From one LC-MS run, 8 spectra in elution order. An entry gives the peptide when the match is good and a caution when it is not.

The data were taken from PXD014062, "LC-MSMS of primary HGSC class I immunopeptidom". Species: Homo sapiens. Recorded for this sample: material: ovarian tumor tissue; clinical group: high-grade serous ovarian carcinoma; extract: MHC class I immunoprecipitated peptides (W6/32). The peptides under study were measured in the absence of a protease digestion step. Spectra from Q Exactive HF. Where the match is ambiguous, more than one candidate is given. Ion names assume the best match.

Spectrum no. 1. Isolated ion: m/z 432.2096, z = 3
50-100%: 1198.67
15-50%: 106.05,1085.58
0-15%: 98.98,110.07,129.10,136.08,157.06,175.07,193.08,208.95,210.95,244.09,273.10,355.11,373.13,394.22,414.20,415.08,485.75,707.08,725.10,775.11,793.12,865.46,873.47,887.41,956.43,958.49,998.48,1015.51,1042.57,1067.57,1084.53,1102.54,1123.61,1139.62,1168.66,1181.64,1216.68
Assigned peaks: 106.05 y1 | 193.08 y2 | 958.49 b9 | 1015.51 b10 | 1102.54 b11 | 175.07 y2-H2O | 998.48 b10-NH3 | 1084.53 b11-H2O | 136.08 immonium Y
Assignment: KPRNQGGYGGSSS
Estimated probability: 0.90

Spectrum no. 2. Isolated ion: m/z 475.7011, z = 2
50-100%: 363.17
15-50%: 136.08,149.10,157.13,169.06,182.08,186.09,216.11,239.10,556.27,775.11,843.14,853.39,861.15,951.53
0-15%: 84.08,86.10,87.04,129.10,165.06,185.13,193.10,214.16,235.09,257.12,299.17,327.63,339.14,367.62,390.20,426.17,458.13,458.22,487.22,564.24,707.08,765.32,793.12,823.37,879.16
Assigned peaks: 182.08 y1 | 239.10 y2 | 564.24 y5 | 765.32 y7 | 186.09 b2 | 169.06 b2-NH3 | 136.08 immonium Y
Assignment: GQSNHSTGY
Estimated probability: 0.99

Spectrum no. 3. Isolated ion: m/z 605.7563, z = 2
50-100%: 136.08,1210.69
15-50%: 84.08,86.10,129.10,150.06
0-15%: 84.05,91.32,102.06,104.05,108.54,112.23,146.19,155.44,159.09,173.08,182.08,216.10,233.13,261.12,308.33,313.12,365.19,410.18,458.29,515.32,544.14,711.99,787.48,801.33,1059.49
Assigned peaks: 150.06 y1 | 313.12 y2 | 410.18 y3 | 216.10 b2 | 84.05 immonium E-H2O | 86.10 immonium L/I | 102.06 immonium E | 104.05 immonium M | 136.08 immonium Y
Assignment: SQIDNNEPYM
Estimated probability: 0.90

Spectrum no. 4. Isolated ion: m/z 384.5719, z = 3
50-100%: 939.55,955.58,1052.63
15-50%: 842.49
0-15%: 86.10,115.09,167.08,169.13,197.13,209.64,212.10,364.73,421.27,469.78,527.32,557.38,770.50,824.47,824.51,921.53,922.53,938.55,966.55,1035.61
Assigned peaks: 557.38 y5 | 770.50 y7 | 421.27 y8++ | 955.58 y9 | 1052.63 y10 | 197.13 b2 | 824.51 y8-NH3 | 938.55 y9-NH3 | 469.78 y9-NH3++ | 1035.61 y10-NH3 | 169.13 a2 | 212.10 internal PN | 86.10 immonium L/I
Assignment: VPNAGRGLVRL
Estimated probability: 0.99

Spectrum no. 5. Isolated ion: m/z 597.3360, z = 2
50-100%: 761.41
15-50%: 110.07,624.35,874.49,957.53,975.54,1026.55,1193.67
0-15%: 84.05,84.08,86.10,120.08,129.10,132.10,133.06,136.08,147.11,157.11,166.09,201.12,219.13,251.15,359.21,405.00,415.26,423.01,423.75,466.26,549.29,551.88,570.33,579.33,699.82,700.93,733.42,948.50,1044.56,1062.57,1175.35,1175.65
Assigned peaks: 132.10 y1 | 219.13 y2 | 570.33 y5 | 624.35 b6 | 761.41 b7 | 874.49 b8 | 975.54 b9 | 1062.57 b10 | 201.12 y2-H2O | 415.26 y4-H2O | 957.53 b9-H2O | 1044.56 b10-H2O | 1193.67 precursor | 251.15 internal HL | 86.10 immonium L/I | 110.07 immonium H
Assignment: RPSSPVHLTSL
Estimated probability: 0.99

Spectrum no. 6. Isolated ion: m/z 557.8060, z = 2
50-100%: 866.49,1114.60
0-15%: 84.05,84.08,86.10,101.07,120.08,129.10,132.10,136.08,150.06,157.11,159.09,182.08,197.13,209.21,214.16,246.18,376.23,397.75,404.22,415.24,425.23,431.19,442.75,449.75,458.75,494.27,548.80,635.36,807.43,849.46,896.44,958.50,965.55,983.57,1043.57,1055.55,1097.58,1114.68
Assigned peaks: 150.06 y1 | 958.50 y8 | 866.49 b7 | 965.55 b8 | 849.46 b7-NH3 | 425.23 b7-NH3++ | 548.80 precursor-H2O++ | 1114.60 precursor | 84.05 immonium E-H2O | 86.10 immonium L/I
Assignment: RPDLVERVM
Estimated probability: 0.75
Also possible: anything else (prob. 0.25)

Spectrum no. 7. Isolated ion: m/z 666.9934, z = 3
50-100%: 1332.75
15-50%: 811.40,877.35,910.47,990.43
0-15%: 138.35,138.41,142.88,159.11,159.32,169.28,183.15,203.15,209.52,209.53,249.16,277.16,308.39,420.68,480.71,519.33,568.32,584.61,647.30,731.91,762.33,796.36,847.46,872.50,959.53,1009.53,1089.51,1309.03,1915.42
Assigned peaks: 647.30 y5 | 762.33 y6 | 877.35 y7 | 990.43 y8 | 1089.51 y9 | 811.40 b8 | 910.47 b9 | 1009.53 b10
Assignment: SNGPKPTEVVLDDDREDL
Estimated probability: 0.90

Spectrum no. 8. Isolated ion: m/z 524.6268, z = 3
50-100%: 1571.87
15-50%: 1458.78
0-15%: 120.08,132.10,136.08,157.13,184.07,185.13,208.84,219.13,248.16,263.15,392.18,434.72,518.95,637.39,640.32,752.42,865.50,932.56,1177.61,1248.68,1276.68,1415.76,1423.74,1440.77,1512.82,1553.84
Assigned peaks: 132.10 y1 | 932.56 y8 | 1415.76 y12 | 263.15 b4++ | 640.32 b5 | 434.72 b7++ | 1440.77 b12 | 1177.61 b10-NH3 | 1276.68 b11-NH3 | 1423.74 b12-NH3 | 518.95 precursor-NH3+++ | 1571.87 precursor | 120.08 immonium F
Assignment: RPRDDLDRLGVFL
Estimated probability: 0.90